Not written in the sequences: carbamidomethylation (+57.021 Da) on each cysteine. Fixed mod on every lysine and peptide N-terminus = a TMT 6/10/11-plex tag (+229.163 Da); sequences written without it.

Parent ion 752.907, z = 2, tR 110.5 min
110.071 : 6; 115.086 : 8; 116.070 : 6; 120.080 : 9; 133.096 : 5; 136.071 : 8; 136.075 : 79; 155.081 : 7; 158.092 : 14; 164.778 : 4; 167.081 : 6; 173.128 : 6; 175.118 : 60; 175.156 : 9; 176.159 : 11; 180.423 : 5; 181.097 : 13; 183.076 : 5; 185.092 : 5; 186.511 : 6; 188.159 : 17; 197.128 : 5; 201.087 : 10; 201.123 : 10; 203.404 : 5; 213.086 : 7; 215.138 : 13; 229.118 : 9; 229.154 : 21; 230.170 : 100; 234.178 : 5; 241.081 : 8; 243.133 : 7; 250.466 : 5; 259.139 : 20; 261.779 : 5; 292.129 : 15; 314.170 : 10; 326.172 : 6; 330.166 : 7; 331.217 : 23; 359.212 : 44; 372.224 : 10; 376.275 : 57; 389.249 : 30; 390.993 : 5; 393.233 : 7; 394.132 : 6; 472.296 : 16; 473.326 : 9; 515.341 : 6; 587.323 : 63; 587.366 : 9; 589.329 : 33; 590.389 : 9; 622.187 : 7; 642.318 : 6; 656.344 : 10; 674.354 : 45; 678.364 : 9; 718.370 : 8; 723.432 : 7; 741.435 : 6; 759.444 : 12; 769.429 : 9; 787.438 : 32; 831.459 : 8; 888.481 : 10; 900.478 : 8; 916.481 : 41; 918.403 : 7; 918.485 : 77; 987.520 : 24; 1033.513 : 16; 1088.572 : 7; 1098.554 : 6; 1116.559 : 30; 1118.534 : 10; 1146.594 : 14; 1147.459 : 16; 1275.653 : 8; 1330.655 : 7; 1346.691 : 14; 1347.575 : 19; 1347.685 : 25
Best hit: ELDSIEAELTR
Probability correct: 99%
Calculated mass: 1503.7983 Da; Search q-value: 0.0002; Precursor neutral mass: 1503.799 Da; Residues the ladder does not order: L9-T10
Labelled peaks: y1 175.118, y3 389.249, y5 589.329, y6 718.370, y7 831.459, y8 918.485, y9 1033.513, y10 1146.594, b1 359.212, b2 472.296, b3 587.323, b4 674.354, b5 787.438, b6 916.481, b7 987.520, b8 1116.559, y1-NH3 158.092, y2-NH3 259.139, y3-NH3 372.224, y8-H2O 900.478, b4-H2O 656.344, b5-H2O 769.429, b8-H2O 1098.554, a1 331.217, a5 759.444, a6 888.481, a8 1088.572, int SI-CO 173.128, int EA-H2O 183.076, int LT-H2O 197.128, int EA 201.087, int SI 201.123, int LT 215.138, int LD 229.118, int IE 243.133, int IEA 314.170, int SIE 330.166, cleaved tag 230.170

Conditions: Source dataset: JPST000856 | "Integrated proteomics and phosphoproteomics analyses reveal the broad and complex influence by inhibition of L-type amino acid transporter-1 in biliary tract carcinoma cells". The sample analysed here came from Homo sapiens. Four biliary tract cancer cell lines were treated with the LAT1-specific inhibitor JPH203 to examine changes in protein expression and phosphorylation signalling. Treated and control samples of each cell line were labelled with tandem mass tags and analysed as whole proteome and as IMAC-enriched phosphoproteome, each labelled set split into several fractions. Recorded for this sample: strain: KKU-213; material: biliary tract cancer cells; extract: whole proteome. The digest was prepared with trypsin. Instrument for these spectra: Q Exactive.